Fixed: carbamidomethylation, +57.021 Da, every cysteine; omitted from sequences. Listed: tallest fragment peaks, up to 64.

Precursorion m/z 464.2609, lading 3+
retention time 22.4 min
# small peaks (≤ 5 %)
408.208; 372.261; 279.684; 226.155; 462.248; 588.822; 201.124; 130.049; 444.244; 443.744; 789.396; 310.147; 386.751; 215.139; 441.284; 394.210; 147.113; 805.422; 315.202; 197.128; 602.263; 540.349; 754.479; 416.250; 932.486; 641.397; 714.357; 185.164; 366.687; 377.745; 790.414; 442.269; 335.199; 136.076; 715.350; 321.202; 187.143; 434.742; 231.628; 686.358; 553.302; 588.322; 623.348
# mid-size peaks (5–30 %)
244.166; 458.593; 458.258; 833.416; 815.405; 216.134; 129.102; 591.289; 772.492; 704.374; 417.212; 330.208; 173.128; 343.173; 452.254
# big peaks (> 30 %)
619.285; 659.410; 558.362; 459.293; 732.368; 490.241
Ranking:
1) REGFELTVSKPK - 99%
Elemental formula: C62H103N17O19
Calculated mass: 1389.7616 Da
Error: -0.5 ppm
Taxon: Ferrimicrobium acidiphilum
Residues the ladder does not order: R1-G3
Peak assignments: b5 (619.285), y6 (659.410), y5 (558.362), y4 (459.293), b6 (732.368), b4 (490.241), y2 (244.166), prec-H2O^3 isotope (458.593), prec-H2O^3 (458.258), b7 (833.416), b7-H2O (815.405), int(SK) (216.134), y1-H2O (129.102), a5 (591.289), y7 (772.492), a6 (704.374), b7^2 (417.212), y6^2 (330.208), int(TV-CO) (173.128), b3 (343.173), b7-H2O^2 (408.208), y3 (372.261), y5^2 (279.684), y2-H2O (226.155), a4 (462.248), int(TV) (201.124), b5^2 (310.147), y7^2 (386.751), int(LT) (215.139), y4-H2O (441.284), y1 (147.113), a7 (805.422), int(VSK) (315.202), int(LT-H2O) (197.128), b5-NH3 (602.263), y5-H2O (540.349), y7-H2O (754.479), int(TVSK) (416.250), b8 (932.486), y6-H2O (641.397), b6-H2O (714.357), b6^2 (366.687), y7-H2O^2 (377.745), y4-NH3 (442.269), y6-H2O^2 (321.202), int(LT-CO) (187.143)

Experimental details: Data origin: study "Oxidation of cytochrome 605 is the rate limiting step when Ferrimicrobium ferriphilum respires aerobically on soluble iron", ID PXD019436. Species: Ferrimicrobium acidiphilum DSM 19497. Experimental condition: strain: DSM 19497; material: cells. The enzyme used for digestion was trypsin. The fragmentation method was HCD, and the measurements were made on Orbitrap Fusion.